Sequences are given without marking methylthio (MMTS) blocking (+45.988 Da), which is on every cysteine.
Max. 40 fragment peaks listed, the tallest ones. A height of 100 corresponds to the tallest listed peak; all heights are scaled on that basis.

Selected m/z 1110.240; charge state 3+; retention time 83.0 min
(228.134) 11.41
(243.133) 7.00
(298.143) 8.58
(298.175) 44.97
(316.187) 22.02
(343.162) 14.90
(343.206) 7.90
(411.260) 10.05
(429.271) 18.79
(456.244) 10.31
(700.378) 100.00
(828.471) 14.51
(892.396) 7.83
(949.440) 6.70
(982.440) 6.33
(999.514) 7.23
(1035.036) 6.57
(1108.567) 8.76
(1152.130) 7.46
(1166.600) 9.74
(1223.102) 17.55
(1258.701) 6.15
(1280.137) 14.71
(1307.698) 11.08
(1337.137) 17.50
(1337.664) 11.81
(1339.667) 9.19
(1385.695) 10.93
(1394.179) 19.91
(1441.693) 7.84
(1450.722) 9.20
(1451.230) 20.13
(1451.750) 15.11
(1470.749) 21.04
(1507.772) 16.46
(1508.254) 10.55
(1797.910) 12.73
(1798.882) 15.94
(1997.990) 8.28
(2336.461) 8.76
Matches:
* TTILLNDINDFATVNNVYGQFFKPPYPAR (confident)
Calculated monoisotopic mass: 3327.6928 Da
Matched intensity: 65%
Cleavages seen: 13 of 28
Measured neutral mass: 3327.698 Da
Fragment annotation:
(228.134) 11.41 internal LN
(243.133) 7.00 unknown
(298.143) 8.58 unknown
(298.175) 44.97 b3-18
(316.187) 22.02 b3
(343.162) 14.90 internal LND
(343.206) 7.90 y3
(411.260) 10.05 b4-18
(429.271) 18.79 b4
(456.244) 10.31 internal LLND
(700.378) 100.00 y6
(828.471) 14.51 y7
(892.396) 7.83 unknown
(949.440) 6.70 unknown
(982.440) 6.33 unknown
(999.514) 7.23 y17^2
(1035.036) 6.57 y18^2
(1108.567) 8.76 y19^2
(1152.130) 7.46 unknown
(1166.600) 9.74 unknown
(1223.102) 17.55 y21^2
(1258.701) 6.15 unknown
(1280.137) 14.71 unknown
(1307.698) 11.08 y11
(1337.137) 17.50 unknown
(1337.664) 11.81 unknown
(1339.667) 9.19 unknown
(1385.695) 10.93 unknown
(1394.179) 19.91 y24^2
(1441.693) 7.84 unknown
(1450.722) 9.20 y25^2
(1451.230) 20.13 y25^2+i
(1451.750) 15.11 unknown
(1470.749) 21.04 y12
(1507.772) 16.46 unknown
(1508.254) 10.55 unknown
(1797.910) 12.73 y15
(1798.882) 15.94 unknown
(1997.990) 8.28 unknown
(2336.461) 8.76 unknown

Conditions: In terms of species, the sample is from Diaphorina citri. The study compares protein profiles of blue and non-blue (gray and yellow) color morphs of the Asian citrus psyllid, which differ in flight capacity and in how efficiently they transmit the Huanglongbing-associated bacterium. It also asks how infection with that bacterium changes the abundance of immunity-related proteins in each morph. Proteolysis: trypsin. MS used: Q Exactive.